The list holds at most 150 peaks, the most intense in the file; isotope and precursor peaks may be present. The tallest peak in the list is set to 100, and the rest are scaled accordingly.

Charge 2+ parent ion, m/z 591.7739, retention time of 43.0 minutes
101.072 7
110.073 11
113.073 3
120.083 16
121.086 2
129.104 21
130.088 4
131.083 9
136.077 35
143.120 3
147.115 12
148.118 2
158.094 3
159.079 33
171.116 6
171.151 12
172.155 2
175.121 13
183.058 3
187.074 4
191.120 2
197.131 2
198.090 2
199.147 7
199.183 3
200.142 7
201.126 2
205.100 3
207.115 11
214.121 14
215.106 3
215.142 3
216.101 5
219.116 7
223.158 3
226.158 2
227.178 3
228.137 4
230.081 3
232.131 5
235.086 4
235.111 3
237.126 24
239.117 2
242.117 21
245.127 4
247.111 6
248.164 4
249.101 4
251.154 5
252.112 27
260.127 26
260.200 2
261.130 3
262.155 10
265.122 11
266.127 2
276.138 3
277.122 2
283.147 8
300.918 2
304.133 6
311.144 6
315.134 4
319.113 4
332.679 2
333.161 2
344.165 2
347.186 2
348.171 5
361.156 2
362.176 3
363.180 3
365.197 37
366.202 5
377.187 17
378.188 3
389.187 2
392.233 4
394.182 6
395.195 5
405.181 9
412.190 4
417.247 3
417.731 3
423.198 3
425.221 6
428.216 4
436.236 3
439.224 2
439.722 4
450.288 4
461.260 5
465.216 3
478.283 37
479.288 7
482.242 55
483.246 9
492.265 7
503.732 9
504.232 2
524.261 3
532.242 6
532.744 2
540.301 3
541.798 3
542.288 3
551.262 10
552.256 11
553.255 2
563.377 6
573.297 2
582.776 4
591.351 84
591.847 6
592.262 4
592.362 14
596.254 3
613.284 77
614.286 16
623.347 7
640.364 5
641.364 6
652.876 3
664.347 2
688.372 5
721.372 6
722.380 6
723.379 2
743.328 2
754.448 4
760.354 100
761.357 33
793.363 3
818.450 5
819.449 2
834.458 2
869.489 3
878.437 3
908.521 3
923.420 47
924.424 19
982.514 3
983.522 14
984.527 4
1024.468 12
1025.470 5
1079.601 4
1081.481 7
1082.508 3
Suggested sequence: TGTYFMGYSR, 99%
Molecular formula: C53H75N13O16S
Monoisotopic mass: 1181.5175 Da
Precursor mass error: +13.3 ppm
Share of listed intensity explained: 51%
Backbone bonds with an ion: 9 of 9
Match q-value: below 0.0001
Measured neutral mass: 1181.533 Da
Fragment ions: F immonium = 120.083 | F immonium iso1 = 121.086 | a2 = 131.083 | Y immonium = 136.077 | y1-NH3 = 158.094 | b2 = 159.079 | y1 = 175.121 | a3 = 232.131 | int. TY-CO = 237.126 | b3-H2O = 242.117 | y2-NH3 = 245.127 | int. TY-H2O = 247.111 | b3 = 260.127 | b3 iso1 = 261.130 | y2 = 262.155 | int. TY = 265.122 | int. TY iso1 = 266.127 | int. YF-CO = 283.147 | int. YF = 311.144 | int. TYF-H2O = 394.182 | b4-H2O = 405.181 | int. TYF = 412.190 | y3 = 425.221 | y4-NH3 = 465.216 | y4 = 482.242 | y4 iso1 = 483.246 | y8-H2O²⁺ = 503.732 | y8-H2O²⁺ iso1 = 504.232 | y9-H2O²⁺ = 532.242 | y9-H2O²⁺ iso1 = 532.744 | b5-H2O = 552.256 | b5-H2O iso1 = 553.255 | y5-NH3 = 596.254 | y5 = 613.284 | y5 iso1 = 614.286 | y6-NH3 = 743.328 | y6 = 760.354 | y6 iso1 = 761.357 | y7 = 923.420 | y7 iso1 = 924.424 | y8 = 1024.468 | y8 iso1 = 1025.470 | y9 = 1081.481

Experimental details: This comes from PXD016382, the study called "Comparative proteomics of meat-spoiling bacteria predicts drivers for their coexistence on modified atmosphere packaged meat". Sample details: material: bacterial cells; medium: meat simulation medium; time: exponential growth phase. Cleaved with trypsin. Spectra from Q Exactive HF-X, fragmentation method HCD.